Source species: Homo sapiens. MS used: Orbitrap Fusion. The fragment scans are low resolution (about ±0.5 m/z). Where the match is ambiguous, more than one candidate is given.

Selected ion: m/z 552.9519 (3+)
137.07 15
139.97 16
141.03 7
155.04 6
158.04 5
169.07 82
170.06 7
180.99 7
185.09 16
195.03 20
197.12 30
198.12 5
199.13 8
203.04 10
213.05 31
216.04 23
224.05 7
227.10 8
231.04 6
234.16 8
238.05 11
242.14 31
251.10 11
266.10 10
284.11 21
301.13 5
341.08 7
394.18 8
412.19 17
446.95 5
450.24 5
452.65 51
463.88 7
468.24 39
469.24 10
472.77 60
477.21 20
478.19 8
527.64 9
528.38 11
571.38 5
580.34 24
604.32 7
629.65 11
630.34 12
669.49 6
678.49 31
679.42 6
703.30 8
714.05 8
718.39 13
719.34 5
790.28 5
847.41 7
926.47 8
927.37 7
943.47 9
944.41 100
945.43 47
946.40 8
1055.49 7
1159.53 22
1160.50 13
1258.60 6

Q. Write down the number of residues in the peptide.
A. A total of 15 residues.

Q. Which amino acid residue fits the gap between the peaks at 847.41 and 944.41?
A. They sit 97.00 apart, and that matches proline (P) (residue mass 97.05).

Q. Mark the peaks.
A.
155.04 → y_1 +K(+8)
242.14 → y_2 +S
468.24 → y_4 +PE
604.32 → y_5 +K(+8)
718.39 → y_6 +N
847.41 → y_7 +E
944.41 → y_8 +P
472.77 → y_8^2+
1159.53 → y_10 +SQ
580.34 → y_10^2+
1258.60 → y_11 +V
629.65 → y_11^2+
678.49 → y_12^2+ +P
452.65 → y_12^3+
714.05 → y_13^2+ +A
231.04 → b_2 +ET
137.07 → y_1-H2O
224.05 → y_2-H2O
450.24 → y_4-H2O
926.47 → y_8-H2O
463.88 → y_8-H2O^2+
1055.49 → y_9-NH3
571.38 → y_10-H2O^2+
669.49 → y_12-H2O^2+
213.05 → b_2-H2O
284.11 → b_3-H2O
203.04 → a_2
527.64 → b_10^2+ or y_9-H2O^2+
469.24 → y_4 13C
719.34 → y_6 13C
945.43 → y_8 13C
1160.50 → y_10 13C

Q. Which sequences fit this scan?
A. ETAPVSQPENK(+8)PESK(+8)
Reliability: 0.99
Runners-up: nothing close

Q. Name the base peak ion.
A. Assignment for m/z 944.41: y_8, i.e. the last 8 residues (PENKPESK), charge 1+.

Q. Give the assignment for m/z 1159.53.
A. Ion y_10 is the peak at m/z 1159.53: the last 10 residues (SQPENKPESK), charge 1+.

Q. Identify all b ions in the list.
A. b2.